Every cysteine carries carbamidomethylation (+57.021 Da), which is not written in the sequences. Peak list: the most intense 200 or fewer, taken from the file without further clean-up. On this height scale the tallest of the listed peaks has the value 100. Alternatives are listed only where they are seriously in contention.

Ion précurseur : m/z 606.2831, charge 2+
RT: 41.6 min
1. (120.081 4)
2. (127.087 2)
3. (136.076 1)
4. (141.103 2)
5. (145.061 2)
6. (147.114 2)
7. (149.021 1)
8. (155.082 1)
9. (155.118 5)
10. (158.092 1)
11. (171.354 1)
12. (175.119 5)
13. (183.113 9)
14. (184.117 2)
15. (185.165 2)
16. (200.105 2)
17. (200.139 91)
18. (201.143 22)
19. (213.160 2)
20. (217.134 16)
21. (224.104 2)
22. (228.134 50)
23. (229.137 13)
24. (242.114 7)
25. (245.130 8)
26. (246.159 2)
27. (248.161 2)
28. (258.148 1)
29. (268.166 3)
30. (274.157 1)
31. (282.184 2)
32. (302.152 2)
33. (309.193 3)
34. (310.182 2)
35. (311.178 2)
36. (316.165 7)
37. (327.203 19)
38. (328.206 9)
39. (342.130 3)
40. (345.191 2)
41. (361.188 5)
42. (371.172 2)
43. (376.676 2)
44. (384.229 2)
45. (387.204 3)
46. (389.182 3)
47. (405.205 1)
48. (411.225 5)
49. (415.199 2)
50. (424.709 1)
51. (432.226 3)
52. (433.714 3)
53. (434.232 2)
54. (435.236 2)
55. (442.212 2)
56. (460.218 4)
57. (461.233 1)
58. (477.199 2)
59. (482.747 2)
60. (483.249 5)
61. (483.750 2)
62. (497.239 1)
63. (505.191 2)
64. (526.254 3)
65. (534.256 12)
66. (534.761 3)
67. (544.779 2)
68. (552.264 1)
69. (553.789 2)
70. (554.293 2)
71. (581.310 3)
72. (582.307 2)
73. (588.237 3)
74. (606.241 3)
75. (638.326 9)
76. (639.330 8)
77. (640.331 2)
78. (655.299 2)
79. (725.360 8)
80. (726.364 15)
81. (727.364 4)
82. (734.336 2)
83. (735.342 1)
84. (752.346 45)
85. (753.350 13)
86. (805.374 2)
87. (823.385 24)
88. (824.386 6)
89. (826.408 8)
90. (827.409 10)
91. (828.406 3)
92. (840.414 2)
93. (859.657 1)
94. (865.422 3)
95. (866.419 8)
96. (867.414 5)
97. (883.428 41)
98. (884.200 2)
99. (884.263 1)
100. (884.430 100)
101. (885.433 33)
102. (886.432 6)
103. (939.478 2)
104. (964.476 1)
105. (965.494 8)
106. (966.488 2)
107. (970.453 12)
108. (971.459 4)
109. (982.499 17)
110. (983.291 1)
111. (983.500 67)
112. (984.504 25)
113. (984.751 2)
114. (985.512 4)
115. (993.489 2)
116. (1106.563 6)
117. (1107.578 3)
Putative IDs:
- SGPFAPEDYTK: 99%
Modified residues: none | Calculated monoisotopic mass: 1210.5506 Da | Mass error: +0.8 ppm | Matched intensity: 19% | Bond coverage: 9 of 10 | Species: Aspergillus oryzae | Measured neutral mass: 1210.552 Da | Residues whose order the peaks leave open: S1-G2
What each peak is:
- imm. F, 120.081
- imm. Y, 136.076
- b2, 145.061
- y1, 147.114
- b3-H2O, 224.104
- b3, 242.114
- y2, 248.161
- a4, 361.188
- b4-H2O, 371.172
- y6++, 376.676
- b4, 389.182
- y3, 411.225
- a5, 432.226
- b5-H2O, 442.212
- b5, 460.218
- y4, 526.254
- y9++, 534.256
- y9++ 13C, 534.761
- y5, 655.299
- y6-H2O, 734.336
- y6-H2O 13C, 735.342
- y6, 752.346
- y6 13C, 753.350
- y7-H2O, 805.374
- y7, 823.385
- y7 13C, 824.386
- y8, 970.453
- y8 13C, 971.459

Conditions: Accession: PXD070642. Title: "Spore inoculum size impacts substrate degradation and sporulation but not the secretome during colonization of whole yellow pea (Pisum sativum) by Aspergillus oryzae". The study's record names Lathyrus oleraceus and Aspergillus oryzae RIB40. Aqueous extracts of colonized peas; SDC lysis, TCEP/CAA reduction-alkylation, Lys-C/trypsin digestion, C18 cleanup; nanoLC C18 85 min gradient, Orbitrap Exploris 480 DDA HCD, technical triplicates. Experimental condition: material: aqueous extract of colonized pea; time: 7 days; medium: whole yellow pea (solid-state fermentation). Proteolysis: trypsin. Spectra from Orbitrap Exploris 480.